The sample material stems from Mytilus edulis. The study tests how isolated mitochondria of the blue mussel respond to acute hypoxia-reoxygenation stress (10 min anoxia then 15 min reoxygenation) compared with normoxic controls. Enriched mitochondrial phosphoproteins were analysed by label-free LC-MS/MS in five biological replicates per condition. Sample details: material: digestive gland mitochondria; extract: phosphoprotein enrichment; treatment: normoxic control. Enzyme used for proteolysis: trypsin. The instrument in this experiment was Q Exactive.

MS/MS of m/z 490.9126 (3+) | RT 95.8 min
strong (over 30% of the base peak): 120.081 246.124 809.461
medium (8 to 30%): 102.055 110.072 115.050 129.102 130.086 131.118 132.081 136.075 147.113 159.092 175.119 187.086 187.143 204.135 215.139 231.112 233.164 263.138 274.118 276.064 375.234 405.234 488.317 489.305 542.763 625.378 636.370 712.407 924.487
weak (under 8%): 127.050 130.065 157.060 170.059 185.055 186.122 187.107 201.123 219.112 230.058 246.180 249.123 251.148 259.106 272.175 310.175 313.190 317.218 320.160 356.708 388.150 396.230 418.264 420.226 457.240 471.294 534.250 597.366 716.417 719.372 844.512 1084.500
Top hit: SWIC(cam)DPSHILSR
Confidence: near certain
Mods: carbamidomethylation on C4
Chemical formula: C64H99N19O19S
Calculated mass: 1469.7085 Da
Share of listed intensity explained: 37%
Bond coverage: 9 of 11
Neutral mass: 1469.716 Da
Order taken from the database: S1-W2, L10-S11
Fragment annotation:
* 175.119 = y1
* 375.234 = y3
* 488.317 = y4
* 625.378 = y5
* 313.190 = y5++
* 712.407 = y6
* 356.708 = y6++
* 809.461 = y7
* 405.234 = y7++
* 924.487 = y8
* 542.763 = y9++
* 274.118 = b2
* 471.294 = y4-NH3
* 396.230 = y7-H2O++
* 534.250 = y9-NH3++
* 246.124 = a2
* 110.072 = immonium H
* 159.092 = immonium W